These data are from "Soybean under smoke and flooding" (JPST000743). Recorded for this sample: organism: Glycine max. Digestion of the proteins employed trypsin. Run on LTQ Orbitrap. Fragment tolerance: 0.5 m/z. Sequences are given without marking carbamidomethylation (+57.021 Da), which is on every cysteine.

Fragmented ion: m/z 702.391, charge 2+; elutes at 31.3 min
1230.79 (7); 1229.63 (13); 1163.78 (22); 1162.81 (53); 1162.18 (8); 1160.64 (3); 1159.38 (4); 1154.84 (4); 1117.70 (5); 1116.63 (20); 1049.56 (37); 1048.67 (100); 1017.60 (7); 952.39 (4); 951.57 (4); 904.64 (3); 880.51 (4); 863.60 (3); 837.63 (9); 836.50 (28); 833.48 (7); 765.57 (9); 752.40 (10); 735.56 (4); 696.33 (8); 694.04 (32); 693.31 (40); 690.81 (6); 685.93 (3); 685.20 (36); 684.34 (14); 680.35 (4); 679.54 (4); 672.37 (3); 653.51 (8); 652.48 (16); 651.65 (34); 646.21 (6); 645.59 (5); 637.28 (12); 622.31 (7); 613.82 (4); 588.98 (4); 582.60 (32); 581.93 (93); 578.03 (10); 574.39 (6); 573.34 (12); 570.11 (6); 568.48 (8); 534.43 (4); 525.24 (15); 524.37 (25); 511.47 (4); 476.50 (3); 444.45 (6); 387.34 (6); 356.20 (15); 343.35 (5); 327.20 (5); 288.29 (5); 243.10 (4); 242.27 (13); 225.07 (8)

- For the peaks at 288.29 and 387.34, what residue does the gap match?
  Gap: 99.05 | Match: valine (V) | Residue mass: 99.07

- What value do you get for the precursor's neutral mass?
  1402.767 Da, obtained as 2 × (m/z − 1.00728).

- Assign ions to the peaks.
  y_2 +LR at 288.29; y_3 +V at 387.34; y_4 +H at 524.37; y_5 +Q at 652.48; y_6 +L at 765.57; y_7 +A at 836.50; y_8 +D at 951.57; y_8^2+ at 476.50; y_9 +P at 1048.67; y_10 +N at 1162.81; y_10^2+ at 581.93; b_2 +IQ at 242.27; b_3 +N at 356.20; b_7 at 752.40; b_8 +Q at 880.51; b_9 +H at 1017.60; b_10 +V at 1116.63; b_11 +L at 1229.63; b_2-NH3 at 225.07; b_6-NH3 at 622.31; b_7-NH3 at 735.56; b_8-NH3 at 863.60; parent-H2O^2+ at 693.31; y_5 M+1 at 653.51; y_7 M+1 at 837.63; y_9 M+1 at 1049.56; b_10 M+1 at 1117.70; y_10 M+1 at 1163.78; b_11 M+1 at 1230.79

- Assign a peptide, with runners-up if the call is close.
  IQNPDALQHVLR, probability 0.99

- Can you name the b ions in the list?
  b2, b3, b7, b8, b9, b10 and b11.

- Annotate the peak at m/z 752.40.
  That peak, m/z 752.40, is b_7: the first 7 residues (IQNPDAL), charge 1+.

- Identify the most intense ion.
  m/z 1048.67, ion y_9, the last 9 residues (PDALQHVLR), charge 1+.

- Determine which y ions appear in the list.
  y2, y3, y4, y5, y6, y7, y8, y9 and y10.